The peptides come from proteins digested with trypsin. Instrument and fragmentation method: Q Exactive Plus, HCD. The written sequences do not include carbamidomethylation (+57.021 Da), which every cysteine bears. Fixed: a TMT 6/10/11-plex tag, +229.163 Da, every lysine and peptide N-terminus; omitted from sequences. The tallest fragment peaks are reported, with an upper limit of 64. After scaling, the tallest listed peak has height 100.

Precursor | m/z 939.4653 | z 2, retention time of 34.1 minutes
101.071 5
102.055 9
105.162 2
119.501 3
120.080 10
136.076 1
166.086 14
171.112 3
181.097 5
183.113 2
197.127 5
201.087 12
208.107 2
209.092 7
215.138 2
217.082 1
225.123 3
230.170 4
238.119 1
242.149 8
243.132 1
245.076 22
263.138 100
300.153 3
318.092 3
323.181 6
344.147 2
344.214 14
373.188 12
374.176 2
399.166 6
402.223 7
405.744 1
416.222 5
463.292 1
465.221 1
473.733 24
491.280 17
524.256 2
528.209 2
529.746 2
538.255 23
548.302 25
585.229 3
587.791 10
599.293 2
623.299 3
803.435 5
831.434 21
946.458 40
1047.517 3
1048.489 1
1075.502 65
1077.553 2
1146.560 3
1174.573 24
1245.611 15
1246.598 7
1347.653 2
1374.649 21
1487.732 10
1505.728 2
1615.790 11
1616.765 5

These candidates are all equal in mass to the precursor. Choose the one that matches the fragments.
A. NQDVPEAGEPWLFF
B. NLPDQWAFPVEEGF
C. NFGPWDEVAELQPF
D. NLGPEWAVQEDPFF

The answer is C, NFGPWDEVAELQPF. b and y ions matched to peaks: 2 for A, 2 for B, 14 for C and 2 for D.

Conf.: secure, 99%
Identified fragments: 101.071 is imm Q, 102.055 is imm E, 120.080 is imm F, 166.086 is y1, 171.112 is internal VA, 201.087 is internal AE, 215.138 is internal EL-CO, 217.082 is internal DE-CO, 225.123 is internal EL-H2O, 230.170 is whole tag, 242.149 is internal LQ, 243.132 is internal EL, 245.076 is internal DE, 263.138 is y2, 300.153 is internal EVA, 344.147 is internal DEV, 344.214 is b1, 373.188 is y3-H2O, 399.166 is internal PWD, 491.280 is b2, 528.209 is internal PWDE, 548.302 is b3, 803.435 is y7, 831.434 is b5, 946.458 is b6, 1075.502 is b7, 1174.573 is b8, 1245.611 is b9, 1374.649 is b10, 1487.732 is b11, 1615.790 is b12